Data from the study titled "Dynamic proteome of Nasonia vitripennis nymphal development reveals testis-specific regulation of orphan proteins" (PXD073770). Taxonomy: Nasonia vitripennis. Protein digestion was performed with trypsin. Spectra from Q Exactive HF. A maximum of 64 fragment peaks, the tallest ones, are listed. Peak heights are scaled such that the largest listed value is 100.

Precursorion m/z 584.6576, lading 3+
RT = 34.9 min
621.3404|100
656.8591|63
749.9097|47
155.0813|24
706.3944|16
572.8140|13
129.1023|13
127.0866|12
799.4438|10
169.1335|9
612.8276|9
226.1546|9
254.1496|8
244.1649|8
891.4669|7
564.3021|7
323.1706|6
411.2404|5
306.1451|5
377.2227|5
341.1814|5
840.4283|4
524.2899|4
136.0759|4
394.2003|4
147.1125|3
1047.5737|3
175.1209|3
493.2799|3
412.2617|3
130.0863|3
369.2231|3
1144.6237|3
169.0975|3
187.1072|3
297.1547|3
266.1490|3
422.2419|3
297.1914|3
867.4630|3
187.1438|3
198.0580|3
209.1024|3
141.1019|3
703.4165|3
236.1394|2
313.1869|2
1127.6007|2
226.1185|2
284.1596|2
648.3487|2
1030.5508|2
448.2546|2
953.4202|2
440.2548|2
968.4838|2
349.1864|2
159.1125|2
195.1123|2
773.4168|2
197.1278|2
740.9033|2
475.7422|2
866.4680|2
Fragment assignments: 175.1209 [y1], 369.2231 [y3], 411.2404 [y7²⁺], 1047.5737 [y9], 524.2899 [y9²⁺], 1144.6237 [y10], 572.8140 [y10²⁺], 621.3404 [y11²⁺], 656.8591 [y12²⁺], 706.3944 [y13²⁺], 749.9097 [y14²⁺], 799.4438 [y15²⁺], 155.0813 [b2], 254.1496 [b3], 341.1814 [b4], 440.2548 [b5], 740.9033 [b15²⁺], 1030.5508 [y9-NH3], 1127.6007 [y10-NH3], 564.3021 [y10-NH3²⁺], 612.8276 [y11-NH3²⁺], 648.3487 [y12-NH3²⁺], 236.1394 [b3-H2O], 323.1706 [b4-H2O], 422.2419 [b5-H2O], 493.2799 [b6-H2O], 127.0866 [a2], 226.1546 [a3], 313.1869 [a4], 141.1019 [int. AP-CO], 159.1125 [int. VS-CO], 169.0975 [int. AP], 169.1335 [int. PV-CO], 187.1072 [int. VS], 195.1123 [int. PP], 197.1278 [int. PV], 226.1185 [int. QP], 266.1490 [int. APP], 284.1596 [int. PVS]
Peptide: GPVSVAPPPEAPRQPPR
Match confidence: high
Mods: none
Theoretical neutral mass: 1750.9479 Da
Error: +1.8 ppm
Intensity explained: 81%
Bond coverage: 11 of 16
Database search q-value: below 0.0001
Precursor neutral mass: 1750.951 Da